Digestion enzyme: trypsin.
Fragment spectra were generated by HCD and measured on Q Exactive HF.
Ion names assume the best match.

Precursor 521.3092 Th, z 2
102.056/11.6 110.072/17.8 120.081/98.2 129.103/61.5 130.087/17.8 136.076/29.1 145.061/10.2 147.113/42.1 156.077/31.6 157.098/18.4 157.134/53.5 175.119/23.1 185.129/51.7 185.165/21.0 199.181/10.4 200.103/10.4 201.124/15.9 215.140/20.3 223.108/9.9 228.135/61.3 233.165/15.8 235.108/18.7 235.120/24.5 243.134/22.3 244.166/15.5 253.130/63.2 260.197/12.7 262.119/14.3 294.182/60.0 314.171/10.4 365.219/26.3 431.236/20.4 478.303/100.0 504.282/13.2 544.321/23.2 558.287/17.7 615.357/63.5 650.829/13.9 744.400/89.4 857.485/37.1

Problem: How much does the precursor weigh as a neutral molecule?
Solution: Evaluating 2 × (m/z − 1.00728) gives 1040.604 Da.

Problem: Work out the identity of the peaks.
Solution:
| m/z | ion |
|---|---|
| 175.119 | y1 |
| 431.236 | y4 |
| 544.321 | y5 |
| 615.357 | y6 |
| 744.400 | y7 |
| 857.485 | y8 |
| 185.129 | b2 |
| 157.134 | a2 |
| 314.171 | IEA internal |
| 102.056 | imm(E) |

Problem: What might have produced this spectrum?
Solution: ALIEAINAAR
Confidence: almost certain, 99%

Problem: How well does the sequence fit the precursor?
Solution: Since the calculated m/z is 521.3062, the error works out to +5.8 ppm.